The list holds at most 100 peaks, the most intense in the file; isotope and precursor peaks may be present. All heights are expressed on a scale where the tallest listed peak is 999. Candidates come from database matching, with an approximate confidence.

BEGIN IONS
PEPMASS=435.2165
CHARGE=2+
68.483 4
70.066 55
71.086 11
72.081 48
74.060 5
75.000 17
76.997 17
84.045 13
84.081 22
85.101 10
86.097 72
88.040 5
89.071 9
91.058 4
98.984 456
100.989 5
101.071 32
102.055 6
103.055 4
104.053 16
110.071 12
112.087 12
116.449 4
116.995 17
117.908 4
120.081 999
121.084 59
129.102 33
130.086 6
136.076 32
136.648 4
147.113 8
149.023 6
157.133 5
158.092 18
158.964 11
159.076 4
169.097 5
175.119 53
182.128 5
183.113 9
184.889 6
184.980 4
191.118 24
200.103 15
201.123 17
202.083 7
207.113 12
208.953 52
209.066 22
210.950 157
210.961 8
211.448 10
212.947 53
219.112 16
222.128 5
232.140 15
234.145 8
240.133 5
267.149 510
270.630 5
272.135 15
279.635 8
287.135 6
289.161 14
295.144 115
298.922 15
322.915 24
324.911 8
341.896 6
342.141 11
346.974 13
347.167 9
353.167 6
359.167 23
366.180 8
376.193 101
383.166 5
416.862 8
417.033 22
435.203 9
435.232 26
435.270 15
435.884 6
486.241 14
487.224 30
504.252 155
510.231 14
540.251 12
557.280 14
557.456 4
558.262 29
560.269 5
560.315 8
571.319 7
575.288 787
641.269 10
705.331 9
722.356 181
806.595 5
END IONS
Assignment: FFAQSNR
Reliability: 0.99
Modified residues: none
Matched intensity: 68%
Backbone bonds with an ion: 6 of 6
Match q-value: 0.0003
Protein: Proteasome subunit alpha (psmA1, A0A060HMB0)
Protein positions: 93-99
Species: Nitrososphaera viennensis
Measured neutral mass: 868.418 Da
Order not shown by the fragments: none
Peaks accounted for:
175.119  y1 +R
289.161  y2 +N
376.193  y3 +S
504.252  y4 +Q
575.288  y5 +A
722.356  y6 +F
295.144  b2 +FF
366.180  b3 +A
158.092  y1-NH3
272.135  y2-NH3
359.167  y3-NH3
486.241  y4-H2O
487.224  y4-NH3
557.280  y5-H2O
558.262  y5-NH3
279.635  y5-NH3 2+
705.331  y6-NH3
353.167  y6-NH3 2+
267.149  a2
191.118  internal FA-CO
200.103  internal AQ
202.083  internal SN
219.112  internal FA
287.135  internal AQS
84.045  imm(Q-NH3)
101.071  imm(Q)
112.087  imm(R-NH3)
120.081  imm(F)
121.084  imm(F) M+1

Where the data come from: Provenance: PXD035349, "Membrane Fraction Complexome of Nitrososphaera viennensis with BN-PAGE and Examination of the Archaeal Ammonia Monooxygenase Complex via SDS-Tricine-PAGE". Organism of origin: Nitrososphaera viennensis EN76. Membrane fractions were isolated by ultracentrifugation, solubilised with DDM and separated by 3-12% BN-PAGE or 15% SDS-Tricine-PAGE. Gel bands were reduced, alkylated and digested with trypsin, chymotrypsin or GluC, then desalted on C18 StageTips. Analysis by nanoLC-MS/MS on a Q Exactive HF-X with HCD. Conditions of this sample: strain: EN76; material: membrane fraction; medium: freshwater medium with ammonium chloride and pyruvate; setting: continuous bioreactor culture; extract: n-dodecyl-beta-D-maltoside solubilised membrane proteins, gel bands. Peptides were produced with trypsin as the protease. Peaks come from MaxQuant's processed lists, in which most multiply charged fragments are given as 1+.